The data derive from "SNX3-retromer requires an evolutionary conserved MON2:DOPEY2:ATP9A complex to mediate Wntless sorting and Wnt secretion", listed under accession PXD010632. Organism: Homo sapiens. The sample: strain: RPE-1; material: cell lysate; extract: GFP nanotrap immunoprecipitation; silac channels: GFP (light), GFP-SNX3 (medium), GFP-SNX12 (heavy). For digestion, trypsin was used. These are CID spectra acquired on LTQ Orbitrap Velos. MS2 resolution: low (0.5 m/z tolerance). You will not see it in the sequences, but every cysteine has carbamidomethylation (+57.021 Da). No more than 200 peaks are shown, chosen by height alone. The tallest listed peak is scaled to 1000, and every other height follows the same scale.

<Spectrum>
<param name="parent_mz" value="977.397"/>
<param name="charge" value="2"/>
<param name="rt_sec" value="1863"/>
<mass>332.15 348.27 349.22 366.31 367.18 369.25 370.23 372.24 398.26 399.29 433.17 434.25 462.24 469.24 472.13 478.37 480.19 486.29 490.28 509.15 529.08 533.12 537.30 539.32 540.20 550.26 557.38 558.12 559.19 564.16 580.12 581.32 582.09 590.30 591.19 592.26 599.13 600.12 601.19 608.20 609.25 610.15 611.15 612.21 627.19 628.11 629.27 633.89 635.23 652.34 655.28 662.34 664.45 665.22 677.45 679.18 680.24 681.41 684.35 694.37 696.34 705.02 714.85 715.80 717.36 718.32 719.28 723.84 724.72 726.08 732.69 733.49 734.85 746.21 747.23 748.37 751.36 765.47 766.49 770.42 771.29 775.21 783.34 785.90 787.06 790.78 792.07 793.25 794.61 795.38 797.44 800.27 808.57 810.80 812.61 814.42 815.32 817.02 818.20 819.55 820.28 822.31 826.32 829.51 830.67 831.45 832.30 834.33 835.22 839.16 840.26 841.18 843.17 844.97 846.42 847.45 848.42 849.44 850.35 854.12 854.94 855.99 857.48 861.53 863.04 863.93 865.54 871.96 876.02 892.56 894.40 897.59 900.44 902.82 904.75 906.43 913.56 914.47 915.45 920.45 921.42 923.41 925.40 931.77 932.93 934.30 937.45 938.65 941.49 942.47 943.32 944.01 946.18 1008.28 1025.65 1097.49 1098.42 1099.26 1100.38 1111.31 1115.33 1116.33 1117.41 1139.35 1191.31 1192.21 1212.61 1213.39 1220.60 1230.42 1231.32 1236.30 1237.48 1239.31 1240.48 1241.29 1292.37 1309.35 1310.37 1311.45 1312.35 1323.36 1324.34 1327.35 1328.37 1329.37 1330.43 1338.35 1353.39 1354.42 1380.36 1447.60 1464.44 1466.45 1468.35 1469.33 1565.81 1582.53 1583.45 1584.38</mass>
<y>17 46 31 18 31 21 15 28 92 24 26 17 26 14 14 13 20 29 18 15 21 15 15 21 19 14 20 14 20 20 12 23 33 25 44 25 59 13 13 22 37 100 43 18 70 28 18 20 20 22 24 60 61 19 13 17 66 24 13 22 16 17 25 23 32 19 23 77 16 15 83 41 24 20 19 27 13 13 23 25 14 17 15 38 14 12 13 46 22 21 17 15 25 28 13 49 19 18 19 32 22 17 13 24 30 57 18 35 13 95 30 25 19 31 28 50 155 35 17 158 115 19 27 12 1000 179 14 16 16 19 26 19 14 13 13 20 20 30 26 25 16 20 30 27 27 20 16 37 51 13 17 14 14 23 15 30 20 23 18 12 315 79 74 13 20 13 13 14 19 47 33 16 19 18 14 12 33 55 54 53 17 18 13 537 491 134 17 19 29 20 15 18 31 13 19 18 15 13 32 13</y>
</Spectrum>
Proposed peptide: NDPYHPDHFNCANCGK[Label:13C(6)15N(2)] (confidence 0.99)
PTMs: a heavy SILAC label on K16; Formula: C75[13C]6H112N24[15N]2O27S2; Calculated mass: 1952.7774 Da; Share of listed intensity explained: 42%; Bond coverage: 6 of 15; Source protein: LIM and senescent cell antigen-like-containing domain protein 1 (LIMS1, P48059); Measured neutral mass: 1952.779 Da; Order taken from the database: N1-D2, P3-Y4, H8-N13, C14-K16
Labelled peaks: 863.04 = y14 2+ | 1327.35 = y11 | 1328.37 = y11 isotope | 1115.33 = y9 | 854.12 = y14-H2O 2+ or y14-NH3 2+ | 610.15 = b5-NH3 | 839.16 = b7 | 732.69 = y12 2+ | 1116.33 = y9 isotope | 627.19 = b5 | 599.13 = a5 | 1309.35 = y11-H2O | 1230.42 = y10 | 611.15 = b5-NH3 isotope | 609.25 = b5-H2O | 1231.32 = y10 isotope | 1464.44 = y12 | 840.26 = b7 isotope | 372.24 = y3 | 628.11 = b5 isotope